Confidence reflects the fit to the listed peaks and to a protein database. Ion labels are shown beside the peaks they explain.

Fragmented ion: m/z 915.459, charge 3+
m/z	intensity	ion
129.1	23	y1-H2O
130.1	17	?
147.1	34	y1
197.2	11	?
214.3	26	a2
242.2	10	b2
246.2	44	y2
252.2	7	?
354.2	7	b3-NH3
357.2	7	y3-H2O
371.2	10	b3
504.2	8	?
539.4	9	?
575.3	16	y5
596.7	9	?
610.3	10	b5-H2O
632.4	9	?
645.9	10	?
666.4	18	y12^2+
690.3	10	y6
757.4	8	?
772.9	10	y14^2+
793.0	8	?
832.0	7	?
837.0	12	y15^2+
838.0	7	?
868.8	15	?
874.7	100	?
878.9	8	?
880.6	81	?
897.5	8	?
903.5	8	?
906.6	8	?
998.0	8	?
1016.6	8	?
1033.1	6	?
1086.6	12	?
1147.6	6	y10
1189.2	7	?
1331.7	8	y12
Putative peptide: QLEQEQMK[Carbamidomethyl]QNVPSFRPGDTVEVK
P(correct): 35%
Alternative assignments: none close
Neutral mass: 2743.355 Da

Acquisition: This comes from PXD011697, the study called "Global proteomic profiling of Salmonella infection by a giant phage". Sample: Salmonella phage SPN3US. The sample: material: cells; medium: M9CA medium with glucose. Digestion: trypsin. Instrument for these spectra: Orbitrap Fusion Lumos. Fragments were measured at unit resolution, so match them within 0.5 m/z.